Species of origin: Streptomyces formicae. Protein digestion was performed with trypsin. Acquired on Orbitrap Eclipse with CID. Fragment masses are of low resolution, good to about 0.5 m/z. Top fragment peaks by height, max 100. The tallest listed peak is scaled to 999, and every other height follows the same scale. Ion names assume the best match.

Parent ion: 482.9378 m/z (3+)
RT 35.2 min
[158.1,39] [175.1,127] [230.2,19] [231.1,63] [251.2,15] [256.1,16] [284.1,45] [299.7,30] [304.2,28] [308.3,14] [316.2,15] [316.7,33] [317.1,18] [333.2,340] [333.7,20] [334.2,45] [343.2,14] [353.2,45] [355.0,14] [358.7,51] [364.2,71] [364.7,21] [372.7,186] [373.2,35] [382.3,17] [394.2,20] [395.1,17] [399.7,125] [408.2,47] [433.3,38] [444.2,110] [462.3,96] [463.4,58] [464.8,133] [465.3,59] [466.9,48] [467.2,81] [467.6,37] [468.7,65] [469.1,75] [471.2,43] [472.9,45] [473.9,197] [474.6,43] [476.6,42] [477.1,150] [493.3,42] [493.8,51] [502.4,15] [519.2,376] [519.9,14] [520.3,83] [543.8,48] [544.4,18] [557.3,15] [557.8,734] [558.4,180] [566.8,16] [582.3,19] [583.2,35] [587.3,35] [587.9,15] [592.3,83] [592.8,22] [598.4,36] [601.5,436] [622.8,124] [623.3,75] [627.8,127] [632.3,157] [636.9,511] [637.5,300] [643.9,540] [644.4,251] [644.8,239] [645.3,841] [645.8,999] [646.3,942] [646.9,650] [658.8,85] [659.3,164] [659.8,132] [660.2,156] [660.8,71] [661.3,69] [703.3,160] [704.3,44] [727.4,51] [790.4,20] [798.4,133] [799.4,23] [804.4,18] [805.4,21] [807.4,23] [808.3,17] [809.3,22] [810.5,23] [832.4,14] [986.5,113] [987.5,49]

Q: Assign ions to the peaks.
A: [(175.1, "y1+"), (333.2, "y3+"), (462.3, "y4+"), (519.2, "y5+"), (632.3, "y6+"), (316.7, "y6++"), (703.3, "y7+"), (832.4, "y8+"), (986.5, "y10+"), (558.4, "b2+"), (372.7, "b4++"), (464.8, "b6++"), (493.3, "b7++"), (557.8, "b8++"), (601.5, "b9++"), (636.9, "b10++"), (444.2, "y4-H2O+"), (598.4, "b3-NH3+"), (727.4, "b4-NH3+"), (798.4, "b5-NH3+"), (592.3, "b9-H2O++"), (627.8, "b10-H2O++"), (433.3, "a1+"), (587.3, "a3+"), (399.7, "b5-NH3++ or b5-H2O++"), (477.1, "precursor-H2O+++"), (704.3, "y7+ iso1"), (799.4, "b5-NH3+ iso1"), (987.5, "y10+ iso1")]

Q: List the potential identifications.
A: (tmtpro)-RPGEAIGESAR, firm

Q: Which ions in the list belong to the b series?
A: b2, b4, b6, b7, b8, b9 and b10.

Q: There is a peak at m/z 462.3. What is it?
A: m/z: 462.3 | Ion: y4+ | Description: the last 4 residues (ESAR), charge 1+